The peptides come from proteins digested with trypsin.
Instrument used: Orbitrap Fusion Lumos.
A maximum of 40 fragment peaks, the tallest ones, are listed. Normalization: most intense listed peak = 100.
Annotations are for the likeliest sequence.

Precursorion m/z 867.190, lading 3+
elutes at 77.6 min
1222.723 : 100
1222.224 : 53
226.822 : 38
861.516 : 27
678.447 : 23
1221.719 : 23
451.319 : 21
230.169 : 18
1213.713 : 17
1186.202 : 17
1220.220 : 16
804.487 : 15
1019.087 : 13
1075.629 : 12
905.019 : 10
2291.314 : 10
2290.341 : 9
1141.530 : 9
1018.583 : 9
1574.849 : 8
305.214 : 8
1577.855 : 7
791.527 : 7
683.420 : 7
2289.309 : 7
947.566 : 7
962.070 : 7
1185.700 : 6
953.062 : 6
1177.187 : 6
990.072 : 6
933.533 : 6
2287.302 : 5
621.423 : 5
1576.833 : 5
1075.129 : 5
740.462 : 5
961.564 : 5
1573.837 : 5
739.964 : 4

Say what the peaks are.
y1 +K[+304.2071]: 451.319
y3 +GI: 621.423
y4 +G: 678.447
y5 +L: 791.527
b4: 804.487
b5 +E: 933.533
b6++ +K[+304.2071]: 683.420
b7++ +L: 739.964
b9++ +EN: 861.516
b10++ +S: 905.019
b11++ +L: 961.564
b12++ +G: 990.072
b13++ +G: 1018.583
b14++ +I: 1075.129
cleaved tag: 305.214
b7++ isotope: 740.462
b11++ isotope: 962.070
b13++ isotope: 1019.087
b14++ isotope: 1075.629

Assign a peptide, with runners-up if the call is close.
[+304.2071]-TRELEK[+304.2071]LENSLGGIK[+304.2071] 0.99

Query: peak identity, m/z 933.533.
The m/z 933.533 peak is b5, meaning the first 5 residues (TRELE), charge 1+.